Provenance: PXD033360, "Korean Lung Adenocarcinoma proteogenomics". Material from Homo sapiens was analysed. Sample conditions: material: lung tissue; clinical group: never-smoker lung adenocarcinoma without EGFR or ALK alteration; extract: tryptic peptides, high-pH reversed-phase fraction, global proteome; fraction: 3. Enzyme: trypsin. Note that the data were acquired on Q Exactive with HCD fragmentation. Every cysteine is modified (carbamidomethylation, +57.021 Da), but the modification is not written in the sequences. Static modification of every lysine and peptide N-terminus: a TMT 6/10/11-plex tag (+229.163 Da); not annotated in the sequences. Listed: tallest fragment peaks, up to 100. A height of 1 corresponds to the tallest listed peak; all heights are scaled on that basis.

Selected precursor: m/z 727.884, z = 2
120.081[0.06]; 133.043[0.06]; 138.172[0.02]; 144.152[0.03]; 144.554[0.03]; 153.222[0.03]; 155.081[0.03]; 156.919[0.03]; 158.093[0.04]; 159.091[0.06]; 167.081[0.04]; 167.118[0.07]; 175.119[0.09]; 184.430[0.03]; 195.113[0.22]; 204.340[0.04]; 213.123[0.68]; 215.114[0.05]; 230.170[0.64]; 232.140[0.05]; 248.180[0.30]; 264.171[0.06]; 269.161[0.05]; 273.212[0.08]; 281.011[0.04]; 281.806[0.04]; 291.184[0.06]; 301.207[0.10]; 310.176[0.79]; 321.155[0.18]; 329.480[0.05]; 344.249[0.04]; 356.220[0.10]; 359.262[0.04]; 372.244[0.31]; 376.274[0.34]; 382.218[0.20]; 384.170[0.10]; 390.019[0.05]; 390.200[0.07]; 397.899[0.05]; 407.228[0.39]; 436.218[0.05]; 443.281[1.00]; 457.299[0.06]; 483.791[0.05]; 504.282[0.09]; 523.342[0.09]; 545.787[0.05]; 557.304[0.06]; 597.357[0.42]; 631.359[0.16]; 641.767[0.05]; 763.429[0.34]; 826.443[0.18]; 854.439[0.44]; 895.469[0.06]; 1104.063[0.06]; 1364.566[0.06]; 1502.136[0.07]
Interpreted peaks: 213.123 y2 +PP | 310.176 y3 +P | 407.228 y4 +P | 504.282 y5 +P | 301.207 b1 +A | 372.244 b2 +A | 443.281 b3 +A | 597.357 b5 +PG | 854.439 b7 +PC | 195.113 y2-H2O | 273.212 a1 | 344.249 a2 | 826.443 a7 | 155.081 int(PG) | 133.043 Imm-C(cam) | 230.170 tag ion
Candidate sequences:
#1 AAAPGPCPPPPPP, probability 99%
PTMs: only the fixed ones
Explained intensity: 61%
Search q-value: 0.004
Taxon: Homo sapiens
Residues the ladder does not order: P4-G5, P6-C7